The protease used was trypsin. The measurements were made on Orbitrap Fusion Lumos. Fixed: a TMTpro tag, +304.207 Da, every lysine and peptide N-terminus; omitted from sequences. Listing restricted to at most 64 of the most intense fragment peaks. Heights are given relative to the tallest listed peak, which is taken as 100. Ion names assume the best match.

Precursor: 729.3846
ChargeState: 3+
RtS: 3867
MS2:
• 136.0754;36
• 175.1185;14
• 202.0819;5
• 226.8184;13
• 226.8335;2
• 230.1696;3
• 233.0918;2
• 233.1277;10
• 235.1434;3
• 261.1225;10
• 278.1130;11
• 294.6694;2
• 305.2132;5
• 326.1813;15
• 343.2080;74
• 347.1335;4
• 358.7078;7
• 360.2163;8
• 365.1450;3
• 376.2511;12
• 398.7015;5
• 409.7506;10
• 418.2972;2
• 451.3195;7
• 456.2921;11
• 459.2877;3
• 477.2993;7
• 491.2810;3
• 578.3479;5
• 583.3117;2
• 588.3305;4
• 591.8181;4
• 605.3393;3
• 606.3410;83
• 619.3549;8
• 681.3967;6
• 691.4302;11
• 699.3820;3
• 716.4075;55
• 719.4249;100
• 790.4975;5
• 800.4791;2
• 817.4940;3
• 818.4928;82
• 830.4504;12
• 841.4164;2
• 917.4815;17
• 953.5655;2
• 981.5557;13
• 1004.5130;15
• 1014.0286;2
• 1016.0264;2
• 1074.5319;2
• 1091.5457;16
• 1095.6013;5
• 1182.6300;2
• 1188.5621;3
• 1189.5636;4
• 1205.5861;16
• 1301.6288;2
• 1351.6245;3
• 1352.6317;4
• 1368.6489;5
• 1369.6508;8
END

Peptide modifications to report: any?
No modification to report.

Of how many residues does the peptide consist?
Its length is 17 residues.

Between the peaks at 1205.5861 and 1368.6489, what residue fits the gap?
Measured gap 163.0628 versus residue mass 163.0633: a match to tyrosine (Y).

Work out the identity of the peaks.
| m/z | ion |
|---|---|
| 175.1185 | y1 |
| 343.2080 | y3 |
| 456.2921 | y4 |
| 619.3549 | y5 |
| 716.4075 | y6 |
| 358.7078 | y6(2+) |
| 830.4504 | y7 |
| 917.4815 | y8 |
| 1004.5130 | y9 |
| 1091.5457 | y10 |
| 1205.5861 | y11 |
| 1368.6489 | y12 |
| 376.2511 | b1 |
| 477.2993 | b2 |
| 606.3410 | b3 |
| 719.4249 | b4 |
| 818.4928 | b5 |
| 981.5557 | b6 |
| 1095.6013 | b7 |
| 1182.6300 | b8 |
| 326.1813 | y3-NH3 |
| 699.3820 | y6-NH3 |
| 1188.5621 | y11-NH3 |
| 1351.6245 | y12-NH3 |
| 459.2877 | b2-H2O |
| 588.3305 | b3-H2O |
| 800.4791 | b5-H2O |
| 578.3479 | a3 |
| 691.4302 | a4 |
| 790.4975 | a5 |
| 953.5655 | a6 |
| 202.0819 | NS internal |
| 233.1277 | PY-CO internal |
| 261.1225 | PY internal |
| 278.1130 | YN internal |
| 347.1335 | YNS-H2O internal |
| 365.1450 | YNS internal |
| 136.0754 | immonium Y |
| 305.2132 | intact tag |
| 1189.5636 | y11-NH3 M+1 |
| 1352.6317 | y12-NH3 M+1 |
| 1369.6508 | y12 M+1 |

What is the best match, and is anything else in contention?
ATEIVYNSSSNPYIPAR, 0.99